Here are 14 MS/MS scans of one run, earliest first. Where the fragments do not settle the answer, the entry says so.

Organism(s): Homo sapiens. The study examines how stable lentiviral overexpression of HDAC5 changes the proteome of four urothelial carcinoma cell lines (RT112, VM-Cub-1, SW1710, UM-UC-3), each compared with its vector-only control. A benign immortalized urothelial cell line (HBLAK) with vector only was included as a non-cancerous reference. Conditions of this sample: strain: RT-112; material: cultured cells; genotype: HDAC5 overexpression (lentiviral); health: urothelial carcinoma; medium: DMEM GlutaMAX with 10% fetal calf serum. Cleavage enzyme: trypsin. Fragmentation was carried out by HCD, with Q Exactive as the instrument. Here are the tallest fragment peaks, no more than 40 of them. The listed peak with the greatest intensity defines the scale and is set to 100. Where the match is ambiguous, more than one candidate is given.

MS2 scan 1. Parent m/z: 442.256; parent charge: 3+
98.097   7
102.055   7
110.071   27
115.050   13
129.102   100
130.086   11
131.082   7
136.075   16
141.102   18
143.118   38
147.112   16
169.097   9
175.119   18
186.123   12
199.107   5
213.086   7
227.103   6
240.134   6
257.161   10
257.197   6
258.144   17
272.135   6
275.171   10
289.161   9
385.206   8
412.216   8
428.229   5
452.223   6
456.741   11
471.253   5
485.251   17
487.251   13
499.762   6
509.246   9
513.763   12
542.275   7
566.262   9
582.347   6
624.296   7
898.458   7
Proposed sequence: [+57.0215]-IKKPEGKPDQK
Conf.: 0.25
Could also be: IKK[+57.0215]PEGKPDQK (0.05); IK[+57.0215]KPEGKPDQK (0.05)
Too few site-determining ions to place the modification firmly.
Peaks accounted for for the leading candidate:
m/z 102.055: imm(E)
m/z 129.102: y1-H2O
m/z 130.086: y1-NH3
m/z 141.102: b2-H2O 2+
m/z 143.118: a1
m/z 147.112: y1
m/z 257.161: y2-H2O
m/z 258.144: y2-NH3
m/z 275.171: y2
m/z 412.216: int(KPEG)
m/z 487.251: y4
m/z 624.296: int(PEGKPD)
m/z 898.458: y8

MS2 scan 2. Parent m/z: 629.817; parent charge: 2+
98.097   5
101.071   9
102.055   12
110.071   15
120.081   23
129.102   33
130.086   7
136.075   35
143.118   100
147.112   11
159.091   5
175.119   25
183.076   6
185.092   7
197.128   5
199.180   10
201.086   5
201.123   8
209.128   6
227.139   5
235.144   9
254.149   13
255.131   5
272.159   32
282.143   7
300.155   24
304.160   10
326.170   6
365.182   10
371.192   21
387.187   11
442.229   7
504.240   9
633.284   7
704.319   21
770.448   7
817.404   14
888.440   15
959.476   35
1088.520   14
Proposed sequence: [+57.0215]-LEAAIAEAEER
Conf.: 0.80
Peaks accounted for:
m/z 102.055: imm(E)
m/z 143.118: a1
m/z 175.119: y1
m/z 183.076: int(EA-H2O)
m/z 201.086: int(EA)
m/z 272.159: a2
m/z 282.143: b2-H2O
m/z 300.155: b2
m/z 304.160: y2
m/z 371.192: b3
m/z 442.229: b4
m/z 504.240: y4
m/z 633.284: y5
m/z 704.319: y6
m/z 817.404: y7
m/z 888.440: y8
m/z 959.476: y9
m/z 1088.520: y10

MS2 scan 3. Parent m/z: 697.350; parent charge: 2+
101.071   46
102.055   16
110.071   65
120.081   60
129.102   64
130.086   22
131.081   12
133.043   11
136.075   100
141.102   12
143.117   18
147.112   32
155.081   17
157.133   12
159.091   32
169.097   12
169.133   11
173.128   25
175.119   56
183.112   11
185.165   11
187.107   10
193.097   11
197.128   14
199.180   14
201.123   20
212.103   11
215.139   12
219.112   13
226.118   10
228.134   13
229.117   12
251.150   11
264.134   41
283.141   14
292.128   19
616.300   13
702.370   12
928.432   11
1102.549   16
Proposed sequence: no confident match

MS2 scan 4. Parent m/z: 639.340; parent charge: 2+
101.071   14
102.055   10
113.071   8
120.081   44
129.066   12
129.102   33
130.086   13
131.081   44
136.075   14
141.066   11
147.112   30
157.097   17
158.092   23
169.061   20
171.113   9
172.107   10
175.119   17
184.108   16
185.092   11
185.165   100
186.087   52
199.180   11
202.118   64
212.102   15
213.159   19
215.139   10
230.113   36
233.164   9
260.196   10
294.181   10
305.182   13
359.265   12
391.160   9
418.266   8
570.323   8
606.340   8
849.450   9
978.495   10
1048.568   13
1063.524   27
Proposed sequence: [+57.0215]-TAAENEFVVLK
Conf.: 0.35
Peaks accounted for:
m/z 102.055: imm(E)
m/z 120.081: imm(F)
m/z 129.102: y1-H2O
m/z 130.086: y1-NH3
m/z 131.081: a1
m/z 147.112: y1
m/z 202.118: a2
m/z 212.102: b2-H2O
m/z 230.113: b2
m/z 260.196: y2
m/z 359.265: y3
m/z 391.160: int(NEF)
m/z 1048.568: y9

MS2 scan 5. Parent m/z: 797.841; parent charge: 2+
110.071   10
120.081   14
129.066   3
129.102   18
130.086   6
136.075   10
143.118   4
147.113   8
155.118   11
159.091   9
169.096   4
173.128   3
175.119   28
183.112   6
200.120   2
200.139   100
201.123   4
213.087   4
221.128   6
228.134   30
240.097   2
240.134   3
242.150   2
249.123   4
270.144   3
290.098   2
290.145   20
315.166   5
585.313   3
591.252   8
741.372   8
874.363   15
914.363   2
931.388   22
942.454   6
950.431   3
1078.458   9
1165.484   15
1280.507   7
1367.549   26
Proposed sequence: [+57.0215]-AVSDSFGPGEWDDR
Conf.: 0.85
Peaks accounted for:
m/z 120.081: imm(F)
m/z 129.066: b1
m/z 159.091: imm(W)
m/z 175.119: y1
m/z 200.139: a2
m/z 228.134: b2
m/z 290.098: int(SDS)
m/z 290.145: y2
m/z 315.166: b3
m/z 591.252: y4
m/z 874.363: y7
m/z 914.363: y8-NH3
m/z 931.388: y8
m/z 1078.458: y9
m/z 1165.484: y10
m/z 1280.507: y11
m/z 1367.549: y12

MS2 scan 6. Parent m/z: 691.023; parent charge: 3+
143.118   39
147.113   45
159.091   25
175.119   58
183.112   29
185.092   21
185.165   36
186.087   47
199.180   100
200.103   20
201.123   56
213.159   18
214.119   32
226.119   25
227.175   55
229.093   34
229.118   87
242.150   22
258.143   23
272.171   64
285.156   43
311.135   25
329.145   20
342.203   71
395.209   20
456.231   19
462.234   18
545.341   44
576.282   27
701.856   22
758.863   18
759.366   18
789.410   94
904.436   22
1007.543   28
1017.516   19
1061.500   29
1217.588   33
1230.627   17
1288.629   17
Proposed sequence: LDILVNNAGVNNEKNWEK at M+1
Conf.: 0.85
Peaks accounted for:
m/z 147.113: y1
m/z 159.091: imm(W)
m/z 201.123: a2
m/z 229.118: b2
m/z 258.143: y2-H2O
m/z 342.203: b3
m/z 462.234: y3
m/z 576.282: y4
m/z 758.863: y13 2+
m/z 759.366: y13 2+ isotope
m/z 1061.500: y8
m/z 1217.588: y10
m/z 1288.629: y11

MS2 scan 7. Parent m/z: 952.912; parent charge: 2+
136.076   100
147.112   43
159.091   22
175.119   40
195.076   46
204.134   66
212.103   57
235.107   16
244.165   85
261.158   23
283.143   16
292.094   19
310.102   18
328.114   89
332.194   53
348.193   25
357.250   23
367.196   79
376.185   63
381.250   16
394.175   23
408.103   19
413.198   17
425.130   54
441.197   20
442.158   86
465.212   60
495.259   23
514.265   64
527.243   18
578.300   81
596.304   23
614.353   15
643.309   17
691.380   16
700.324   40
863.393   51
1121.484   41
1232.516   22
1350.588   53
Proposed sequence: unassigned

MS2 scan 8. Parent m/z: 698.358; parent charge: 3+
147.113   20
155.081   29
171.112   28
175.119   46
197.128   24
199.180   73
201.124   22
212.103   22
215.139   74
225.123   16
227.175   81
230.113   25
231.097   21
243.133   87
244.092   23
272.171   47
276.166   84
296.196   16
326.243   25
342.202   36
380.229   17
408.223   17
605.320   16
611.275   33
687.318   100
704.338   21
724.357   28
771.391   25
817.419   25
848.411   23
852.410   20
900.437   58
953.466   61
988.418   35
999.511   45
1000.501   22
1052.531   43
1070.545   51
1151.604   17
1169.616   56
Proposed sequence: [+57.0215]-QKGADFLVTEVENGGSLGSK
Conf.: 0.30
Peaks accounted for:
m/z 147.113: y1
m/z 605.320: y7
m/z 704.338: b6
m/z 817.419: b7
m/z 848.411: y9
m/z 1000.501: b9-NH3

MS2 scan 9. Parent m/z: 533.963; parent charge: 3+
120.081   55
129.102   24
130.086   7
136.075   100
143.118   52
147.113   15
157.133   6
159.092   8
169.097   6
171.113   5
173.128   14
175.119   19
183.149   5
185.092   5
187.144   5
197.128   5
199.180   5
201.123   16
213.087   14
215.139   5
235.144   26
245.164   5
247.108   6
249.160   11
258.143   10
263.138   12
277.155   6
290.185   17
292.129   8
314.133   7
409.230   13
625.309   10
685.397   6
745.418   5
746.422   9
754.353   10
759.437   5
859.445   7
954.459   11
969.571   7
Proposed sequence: [+57.0215]-LFPDTPLALDANKK
Conf.: 0.40
Could also be: ITVEYLQHIVEQK (0.10)
The evidence is split between these peptides.
Peaks accounted for for the leading candidate:
m/z 120.081: imm(F)
m/z 129.102: y1-H2O
m/z 130.086: y1-NH3
m/z 143.118: a1
m/z 147.113: y1
m/z 171.113: b1
m/z 290.185: a2
m/z 314.133: int(PDT)
m/z 759.437: y7
m/z 969.571: y9

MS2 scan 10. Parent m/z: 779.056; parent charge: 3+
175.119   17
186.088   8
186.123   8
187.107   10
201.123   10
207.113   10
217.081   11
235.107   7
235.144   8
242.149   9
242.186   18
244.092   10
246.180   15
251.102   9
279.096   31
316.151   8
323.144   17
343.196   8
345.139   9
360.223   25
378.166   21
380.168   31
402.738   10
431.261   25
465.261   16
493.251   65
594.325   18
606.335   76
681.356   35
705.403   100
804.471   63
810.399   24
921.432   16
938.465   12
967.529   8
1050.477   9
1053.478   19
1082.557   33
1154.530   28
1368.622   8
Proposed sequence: [+57.0215]-GAHGIIVVYDVTDQESYANVK
Conf.: 0.75
Peaks accounted for:
m/z 186.088: b2
m/z 201.123: int(VT)
m/z 207.113: int(YA-CO)
m/z 217.081: int(TD)
m/z 235.107: int(YA)
m/z 244.092: int(DQ)
m/z 246.180: y2
m/z 251.102: int(SY)
m/z 279.096: int(YD)
m/z 316.151: int(DVT)
m/z 323.144: b3
m/z 343.196: y3-NH3
m/z 345.139: int(TDQ)
m/z 360.223: y3
m/z 378.166: int(VYD)
m/z 380.168: b4
m/z 402.738: b8 2+
m/z 431.261: y4
m/z 493.251: b5
m/z 594.325: y5
m/z 606.335: b6
m/z 681.356: y6
m/z 705.403: b7
m/z 804.471: b8
m/z 810.399: y7
m/z 921.432: y8-NH3
m/z 938.465: y8
m/z 967.529: b9
m/z 1053.478: y9
m/z 1082.557: b10
m/z 1154.530: y10
m/z 1368.622: y12

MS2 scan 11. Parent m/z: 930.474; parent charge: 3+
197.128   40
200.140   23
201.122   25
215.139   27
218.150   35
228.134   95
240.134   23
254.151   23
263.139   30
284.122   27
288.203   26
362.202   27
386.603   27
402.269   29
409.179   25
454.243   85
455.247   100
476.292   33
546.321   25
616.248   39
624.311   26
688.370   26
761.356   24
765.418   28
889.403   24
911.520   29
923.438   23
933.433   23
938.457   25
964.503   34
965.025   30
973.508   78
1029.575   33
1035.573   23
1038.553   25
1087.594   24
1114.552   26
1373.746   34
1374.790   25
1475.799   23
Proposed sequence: [+57.0215]-LGNNC[+57.0215]VFAPADVTSEKDVQTALALAK
Conf.: 0.40
Peaks accounted for:
m/z 200.140: a2
m/z 201.122: y2-NH3
m/z 218.150: y2
m/z 228.134: b2
m/z 240.134: int(APA)
m/z 284.122: int(PAD)
m/z 402.269: y4
m/z 616.248: b5
m/z 933.433: b8
m/z 964.503: y19 2+
m/z 1029.575: y10
m/z 1087.594: y21 2+
m/z 1373.746: y13

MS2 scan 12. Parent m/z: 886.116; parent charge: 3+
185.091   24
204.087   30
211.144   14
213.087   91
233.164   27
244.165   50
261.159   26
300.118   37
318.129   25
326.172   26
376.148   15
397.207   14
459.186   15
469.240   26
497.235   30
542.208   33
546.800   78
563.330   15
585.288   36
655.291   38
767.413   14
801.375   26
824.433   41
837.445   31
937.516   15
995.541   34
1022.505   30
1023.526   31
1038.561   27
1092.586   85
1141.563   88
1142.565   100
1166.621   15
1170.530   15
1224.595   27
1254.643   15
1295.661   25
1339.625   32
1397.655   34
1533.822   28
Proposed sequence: not identified

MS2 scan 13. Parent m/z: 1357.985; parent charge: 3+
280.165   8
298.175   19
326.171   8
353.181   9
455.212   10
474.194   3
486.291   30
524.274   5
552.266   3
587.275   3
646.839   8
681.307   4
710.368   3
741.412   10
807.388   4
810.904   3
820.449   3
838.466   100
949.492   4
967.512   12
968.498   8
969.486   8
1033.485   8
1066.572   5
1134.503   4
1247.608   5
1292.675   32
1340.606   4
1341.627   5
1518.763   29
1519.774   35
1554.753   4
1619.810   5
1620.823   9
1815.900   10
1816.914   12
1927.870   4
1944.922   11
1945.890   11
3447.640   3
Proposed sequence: RGVDYNAEIPFEKKPALGFYDTSEENYQALDADFR at M+3
Conf.: 0.30
Peaks accounted for:
m/z 807.388: y7
m/z 1247.608: b22-H2O 2+
m/z 1341.627: y11
m/z 1519.774: b13

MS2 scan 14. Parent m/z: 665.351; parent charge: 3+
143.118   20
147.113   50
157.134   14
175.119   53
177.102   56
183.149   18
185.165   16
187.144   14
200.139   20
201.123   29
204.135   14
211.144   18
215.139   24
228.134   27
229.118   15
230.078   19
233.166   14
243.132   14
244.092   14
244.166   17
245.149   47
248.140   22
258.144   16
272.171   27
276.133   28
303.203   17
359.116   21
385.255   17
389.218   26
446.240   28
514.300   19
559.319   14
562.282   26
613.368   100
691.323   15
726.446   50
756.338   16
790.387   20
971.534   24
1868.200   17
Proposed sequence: [+57.0215]-FALGIFAINEAVESGDVGK
Conf.: 0.40
Peaks accounted for:
m/z 147.113: y1
m/z 177.102: a1
m/z 204.135: y2
m/z 248.140: a2
m/z 276.133: b2
m/z 303.203: y3
m/z 389.218: b3
m/z 446.240: b4
m/z 559.319: b5
m/z 562.282: y6
m/z 691.323: y7
m/z 790.387: y8